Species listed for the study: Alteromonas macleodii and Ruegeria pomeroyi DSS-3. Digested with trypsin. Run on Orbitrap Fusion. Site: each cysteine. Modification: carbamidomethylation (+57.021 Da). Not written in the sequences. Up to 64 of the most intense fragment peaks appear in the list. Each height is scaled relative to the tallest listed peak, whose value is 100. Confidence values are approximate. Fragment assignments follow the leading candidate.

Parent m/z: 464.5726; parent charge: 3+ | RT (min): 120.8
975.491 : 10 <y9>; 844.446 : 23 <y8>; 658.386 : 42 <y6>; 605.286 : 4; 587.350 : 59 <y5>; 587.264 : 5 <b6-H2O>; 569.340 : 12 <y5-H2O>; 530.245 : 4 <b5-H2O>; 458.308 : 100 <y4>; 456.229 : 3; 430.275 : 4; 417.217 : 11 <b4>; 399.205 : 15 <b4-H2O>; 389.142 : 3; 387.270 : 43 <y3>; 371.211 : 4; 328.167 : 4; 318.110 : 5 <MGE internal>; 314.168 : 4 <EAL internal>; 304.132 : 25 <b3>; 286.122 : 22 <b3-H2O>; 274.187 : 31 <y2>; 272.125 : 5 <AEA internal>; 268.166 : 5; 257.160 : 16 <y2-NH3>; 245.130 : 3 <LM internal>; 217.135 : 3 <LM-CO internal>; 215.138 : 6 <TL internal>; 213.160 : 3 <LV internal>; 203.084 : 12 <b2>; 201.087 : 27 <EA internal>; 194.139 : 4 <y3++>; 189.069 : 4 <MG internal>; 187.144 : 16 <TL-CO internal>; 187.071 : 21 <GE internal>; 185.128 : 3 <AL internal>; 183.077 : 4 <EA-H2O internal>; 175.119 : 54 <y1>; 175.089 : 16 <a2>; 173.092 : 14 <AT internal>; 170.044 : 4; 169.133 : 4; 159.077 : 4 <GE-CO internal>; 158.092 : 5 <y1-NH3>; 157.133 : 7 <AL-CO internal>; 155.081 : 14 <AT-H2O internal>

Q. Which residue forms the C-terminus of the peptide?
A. Arginine, written R.

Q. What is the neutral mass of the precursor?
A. Subtract 1.00728 from the m/z and multiply the result by 3: 1390.696 Da.

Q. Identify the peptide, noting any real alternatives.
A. MATLMGEAEALVR
Conf.: confident